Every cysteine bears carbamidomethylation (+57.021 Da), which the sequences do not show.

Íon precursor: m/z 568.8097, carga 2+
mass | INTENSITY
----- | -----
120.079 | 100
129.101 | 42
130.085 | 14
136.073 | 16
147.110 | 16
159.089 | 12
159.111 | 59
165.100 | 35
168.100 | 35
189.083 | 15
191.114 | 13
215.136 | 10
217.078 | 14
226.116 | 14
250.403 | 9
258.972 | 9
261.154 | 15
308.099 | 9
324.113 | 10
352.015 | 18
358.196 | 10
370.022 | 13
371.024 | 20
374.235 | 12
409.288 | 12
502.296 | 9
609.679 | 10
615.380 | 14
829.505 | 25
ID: FCTLLQLNK
How sure: confident
Mods: only the fixed ones; Precursor mass error: -1.0 ppm; Share of listed intensity explained: 43%; Backbone bonds with an ion: 6 of 8; Measured neutral mass: 1135.605 Da
Fragment assignments:
* 120.079 = F immonium
* 129.101 = y1-H2O
* 130.085 = y1-NH3
* 147.110 = y1
* 261.154 = y2
* 308.099 = b2
* 374.235 = y3
* 502.296 = y4
* 615.380 = y5
* 829.505 = y7

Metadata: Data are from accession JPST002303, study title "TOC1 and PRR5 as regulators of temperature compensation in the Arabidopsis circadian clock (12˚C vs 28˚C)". The sample derives from Arabidopsis thaliana. Protease used: trypsin. Note that the data were acquired on Orbitrap Exploris 480 with HCD fragmentation.